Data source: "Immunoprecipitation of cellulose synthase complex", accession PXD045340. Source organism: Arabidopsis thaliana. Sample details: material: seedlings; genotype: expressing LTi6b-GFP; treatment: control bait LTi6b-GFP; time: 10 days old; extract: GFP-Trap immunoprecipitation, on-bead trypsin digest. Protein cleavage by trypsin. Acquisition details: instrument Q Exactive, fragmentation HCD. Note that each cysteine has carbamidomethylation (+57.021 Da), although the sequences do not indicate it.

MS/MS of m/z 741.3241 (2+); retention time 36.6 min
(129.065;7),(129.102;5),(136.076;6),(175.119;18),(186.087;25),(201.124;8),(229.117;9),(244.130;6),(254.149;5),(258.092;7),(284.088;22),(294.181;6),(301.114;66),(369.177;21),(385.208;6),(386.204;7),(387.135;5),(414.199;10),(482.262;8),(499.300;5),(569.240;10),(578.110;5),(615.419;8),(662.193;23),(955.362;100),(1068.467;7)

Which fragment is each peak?
294.18: y2, 569.24: y4, 955.36: y7, 186.09: b2, 301.11: b3, 414.20: b4, 129.10: y1-18, 284.09: b3-17, 386.20: a4, 201.12: internal DL-28, 229.12: internal DL, 258.09: internal PC, 387.14: internal PCE, 662.19: internal PCECD

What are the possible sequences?
#1 GQDLLPCECDFK	99%

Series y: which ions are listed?
y2, y4 and y7.